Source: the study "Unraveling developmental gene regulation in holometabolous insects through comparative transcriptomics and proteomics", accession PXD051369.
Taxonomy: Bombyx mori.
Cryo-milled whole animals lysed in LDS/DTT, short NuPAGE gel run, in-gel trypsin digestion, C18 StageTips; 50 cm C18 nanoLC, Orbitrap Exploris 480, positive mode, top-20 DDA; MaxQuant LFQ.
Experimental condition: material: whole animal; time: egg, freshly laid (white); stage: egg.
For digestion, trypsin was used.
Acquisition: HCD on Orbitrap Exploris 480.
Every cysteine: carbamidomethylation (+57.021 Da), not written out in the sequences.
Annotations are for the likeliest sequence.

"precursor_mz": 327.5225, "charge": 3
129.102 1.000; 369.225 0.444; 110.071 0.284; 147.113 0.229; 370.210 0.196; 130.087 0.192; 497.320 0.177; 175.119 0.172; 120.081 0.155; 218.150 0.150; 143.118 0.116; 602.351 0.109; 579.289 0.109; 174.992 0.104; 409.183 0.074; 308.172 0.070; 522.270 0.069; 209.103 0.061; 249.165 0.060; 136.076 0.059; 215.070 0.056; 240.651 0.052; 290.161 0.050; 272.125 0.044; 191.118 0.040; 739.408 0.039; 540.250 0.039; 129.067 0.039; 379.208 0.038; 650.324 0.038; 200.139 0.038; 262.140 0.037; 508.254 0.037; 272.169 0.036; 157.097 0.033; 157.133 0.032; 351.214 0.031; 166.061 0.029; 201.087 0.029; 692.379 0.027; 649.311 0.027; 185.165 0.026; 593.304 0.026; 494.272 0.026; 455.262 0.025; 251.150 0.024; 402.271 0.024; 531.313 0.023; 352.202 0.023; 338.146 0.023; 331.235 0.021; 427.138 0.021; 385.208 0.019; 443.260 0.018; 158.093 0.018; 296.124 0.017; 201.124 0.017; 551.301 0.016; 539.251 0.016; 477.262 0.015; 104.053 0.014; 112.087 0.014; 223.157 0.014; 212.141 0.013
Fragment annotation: 147.113 [y(1) +K], 218.150 [y(2) +A], 331.235 [y(3) +I], 402.271 [y(4) +A], 531.313 [y(5) +E], 602.351 [y(6) +A], 739.408 [y(7) +H], 370.210 [y(7)²⁺], 455.262 [y(9)²⁺ +GI], 129.067 [b(2) +AG], 379.208 [b(4) +IH], 579.289 [b(6) +AE], 650.324 [b(7) +A], 129.102 [y(1)-H2O], 130.087 [y(1)-NH3], 200.139 [y(2)-H2O], 201.124 [y(2)-NH3], 351.214 [a(4)], 272.125 [int. AEA], 308.172 [int. GIH], 338.146 [int. HAE], 385.208 [int. AEAI], 409.183 [int. HAEA], 110.071 [imm H]
Sequence: AGIHAEAIAK (99%)
Calculated monoisotopic mass: 979.5451 Da
Error: +0.6 ppm
Taxon: Bombyx mori
Residues whose order the peaks leave open: none